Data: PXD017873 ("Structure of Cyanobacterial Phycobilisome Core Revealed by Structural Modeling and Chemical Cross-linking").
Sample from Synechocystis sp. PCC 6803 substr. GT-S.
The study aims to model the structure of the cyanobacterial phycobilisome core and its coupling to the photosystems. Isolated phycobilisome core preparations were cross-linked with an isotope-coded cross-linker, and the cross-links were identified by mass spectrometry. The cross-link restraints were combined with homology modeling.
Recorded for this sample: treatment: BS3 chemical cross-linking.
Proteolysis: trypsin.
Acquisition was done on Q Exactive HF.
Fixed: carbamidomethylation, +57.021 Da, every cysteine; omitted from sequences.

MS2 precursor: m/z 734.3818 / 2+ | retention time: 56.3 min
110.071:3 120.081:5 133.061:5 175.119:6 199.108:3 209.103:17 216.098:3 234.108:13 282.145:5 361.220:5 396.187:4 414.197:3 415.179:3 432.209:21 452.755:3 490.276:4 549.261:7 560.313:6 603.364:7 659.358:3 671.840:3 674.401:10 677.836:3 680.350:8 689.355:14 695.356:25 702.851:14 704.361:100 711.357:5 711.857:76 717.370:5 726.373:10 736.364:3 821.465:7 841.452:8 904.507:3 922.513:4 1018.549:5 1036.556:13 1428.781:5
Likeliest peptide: HAPALLAFTNPTTN
Confidence in the match: 99%
Monoisotopic mass: 1466.7518 Da
Precursor error: -1.9 ppm
Explained intensity: 29%
Bond coverage: 9 of 13
Taxon: Synechocystis sp.
Precursor neutral mass: 1466.749 Da
Order taken from the database: H1-A2, P3-L5, P11-T12
Identified fragments:
110.071 3 imm H
120.081 5 imm F
133.061 5 y1
175.119 6 ?
199.108 3 ?
209.103 17 b2
216.098 3 y2-H2O
234.108 13 y2
282.145 5 ?
361.220 5 ?
396.187 4 ?
414.197 3 y4-H2O
415.179 3 y4-NH3
432.209 21 y4
452.755 3 b9-H2O++
490.276 4 b5
549.261 7 ?
560.313 6 ?
603.364 7 b6
659.358 3 ?
671.840 3 ?
674.401 10 b7
677.836 3 ?
680.350 8 ?
689.355 14 ?
695.356 25 ?
702.851 14 ?
704.361 100 ?
711.357 5 ?
711.857 76 ?
717.370 5 ?
726.373 10 ?
736.364 3 ?
821.465 7 b8
841.452 8 ?
904.507 3 b9-H2O
922.513 4 b9
1018.549 5 b10-H2O
1036.556 13 b10
1428.781 5 ?